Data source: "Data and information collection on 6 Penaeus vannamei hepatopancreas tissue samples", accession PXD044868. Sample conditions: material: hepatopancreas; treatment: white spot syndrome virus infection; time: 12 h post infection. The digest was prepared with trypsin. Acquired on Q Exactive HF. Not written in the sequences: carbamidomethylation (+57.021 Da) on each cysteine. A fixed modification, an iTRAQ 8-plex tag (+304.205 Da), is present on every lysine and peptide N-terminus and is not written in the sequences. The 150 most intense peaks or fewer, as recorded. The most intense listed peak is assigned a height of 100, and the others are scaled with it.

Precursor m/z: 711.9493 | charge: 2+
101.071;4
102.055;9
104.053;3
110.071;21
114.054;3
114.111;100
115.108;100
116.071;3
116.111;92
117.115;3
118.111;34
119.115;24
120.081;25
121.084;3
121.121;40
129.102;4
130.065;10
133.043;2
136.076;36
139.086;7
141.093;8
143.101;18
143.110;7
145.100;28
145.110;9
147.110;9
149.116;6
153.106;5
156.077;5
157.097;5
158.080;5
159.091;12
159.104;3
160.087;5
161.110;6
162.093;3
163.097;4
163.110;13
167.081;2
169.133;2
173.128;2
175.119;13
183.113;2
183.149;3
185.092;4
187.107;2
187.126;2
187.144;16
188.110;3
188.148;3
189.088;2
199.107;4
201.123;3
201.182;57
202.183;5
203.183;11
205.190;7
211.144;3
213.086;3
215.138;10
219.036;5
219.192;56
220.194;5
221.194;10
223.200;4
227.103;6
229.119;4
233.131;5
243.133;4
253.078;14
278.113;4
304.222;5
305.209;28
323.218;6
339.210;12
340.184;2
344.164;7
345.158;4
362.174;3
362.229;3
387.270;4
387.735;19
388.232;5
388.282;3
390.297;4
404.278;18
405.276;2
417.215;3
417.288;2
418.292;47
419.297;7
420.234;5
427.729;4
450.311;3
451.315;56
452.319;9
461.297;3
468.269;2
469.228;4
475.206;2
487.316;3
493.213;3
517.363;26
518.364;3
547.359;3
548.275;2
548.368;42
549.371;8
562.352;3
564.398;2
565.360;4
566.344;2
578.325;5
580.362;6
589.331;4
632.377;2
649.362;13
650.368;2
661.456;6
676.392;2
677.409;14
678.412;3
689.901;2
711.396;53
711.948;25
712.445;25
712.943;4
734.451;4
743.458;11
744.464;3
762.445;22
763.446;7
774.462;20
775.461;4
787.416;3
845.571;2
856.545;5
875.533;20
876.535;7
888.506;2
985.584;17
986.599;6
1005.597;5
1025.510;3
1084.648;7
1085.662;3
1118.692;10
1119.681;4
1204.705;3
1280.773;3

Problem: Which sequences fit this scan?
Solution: LCALLPK, probability 0.98

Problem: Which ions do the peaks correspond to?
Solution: reporter at 114.111; reporter at 115.108; reporter at 116.111; reporter at 117.115; reporter at 118.111; reporter at 119.115; reporter at 121.121; immonium C(cam) at 133.043; cleaved tag at 305.209; int(CAL) at 345.158; a1 at 390.297; b1 at 418.292; b1 isotope at 419.297; y1 at 451.315; y1 isotope at 452.319; y2 at 548.368; y2 isotope at 549.371; b2 at 578.325; b3 at 649.362; b3 isotope at 650.368; y3 at 661.456; precursor^2+ at 711.948; precursor^2+ isotope at 712.445; precursor^2+ 2nd isotope at 712.943; a4 at 734.451; b4 at 762.445; b4 isotope at 763.446; y5 at 845.571; b5 at 875.533; b5 isotope at 876.535; y6 at 1005.597
Probably co-isolated: VLPELEVYNPPEK, 3+, precursor 712.41. Ions: b2 at 517.363; y2 at 580.362; y3 at 677.409; b4 at 743.458; y4 at 774.462; b5 at 856.545; y5 at 888.506; b6 at 985.584; b7 at 1084.648